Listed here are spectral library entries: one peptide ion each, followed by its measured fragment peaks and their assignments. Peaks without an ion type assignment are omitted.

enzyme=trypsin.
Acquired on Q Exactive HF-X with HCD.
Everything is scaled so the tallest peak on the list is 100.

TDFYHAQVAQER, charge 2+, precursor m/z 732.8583
  (101.073 13%) [immonium Q]
  (110.073 41%) [immonium H]
  (120.083 36%) [immonium F]
  (136.078 22%) [immonium Y]
  (175.121 27%) [y1]
  (217.085 20%) [b2]
  (364.154 40%) [b3]
  (469.750 76%) [y8 2+]
  (503.264 24%) [y4]
  (551.279 27%) [y9 2+]
  (602.332 25%) [y5]
  (624.817 40%) [y10 2+]
  (636.286 25%) [a5]
  (664.281 23%) [b5]
  (730.394 48%) [y6]
  (735.315 20%) [b6]
  (801.431 100%) [y7]
  (938.490 63%) [y8]
  (1101.554 15%) [y9]
Reliability: 0.99

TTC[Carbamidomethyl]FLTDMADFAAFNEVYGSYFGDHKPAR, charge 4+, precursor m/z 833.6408
  (104.055 8%) [immonium M]
  (120.083 100%) [immonium F]
  (133.045 8%) [immonium C(cam)]
  (136.078 8%) [immonium Y]
  (244.096 10%) [internal-NE]
  (262.121 9%) [internal-FN]
  (343.213 25%) [y3]
  (608.374 21%) [y5]
  (617.809 16%) [y11 2+]
  (623.296 10%) [b5]
  (699.342 32%) [y12 2+]
  (724.344 7%) [b6]
  (748.877 22%) [y13 2+]
  (780.421 10%) [y7]
  (813.397 12%) [y14 2+]
  (839.370 9%) [b7]
  (870.420 21%) [y15 2+]
  (927.485 7%) [y8]
  (943.958 27%) [y16 2+]
  (979.479 28%) [y17 2+]
  (1014.991 18%) [y18 2+]
  (1088.533 7%) [y19 2+]
  (1156.478 19%) [b10]
  (1234.617 12%) [y11]
  (1397.658 12%) [y12]
Reliability: 0.99

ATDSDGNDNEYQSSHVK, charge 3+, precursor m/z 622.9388
  (102.057 10%) [immonium E]
  (130.088 8%) [y1-NH3]
  (136.078 44%) [immonium Y]
  (145.099 100%) [a2]
  (147.115 24%) [y1]
  (155.084 28%) [b2-H2O]
  (173.095 76%) [b2]
  (175.074 11%) [internal-SS]
  (189.089 7%) [internal-TD-CO]
  (203.069 13%) [internal-DS]
  (217.085 18%) [internal-TD]
  (246.184 17%) [y2]
  (270.112 27%) [b3-H2O]
  (288.122 8%) [b3]
  (383.246 15%) [y3]
  (424.722 9%) [y7 2+]
  (470.280 19%) [y4]
  (557.312 58%) [y5]
  (668.349 17%) [y6-NH3]
  (680.804 11%) [y12-NH3 2+]
  (685.373 44%) [y6]
  (689.315 30%) [y12 2+]
  (738.319 10%) [y13-NH3 2+]
  (746.829 23%) [y13 2+]
  (781.836 14%) [y14-NH3 2+]
  (790.343 36%) [y14 2+]
  (838.858 11%) [y15-H2O 2+]
  (839.351 28%) [y15-NH3 2+]
  (847.861 40%) [y15 2+]
  (977.482 19%) [y8]
  (1091.524 18%) [y9]
  (1206.565 16%) [y10]
Reliability: 0.99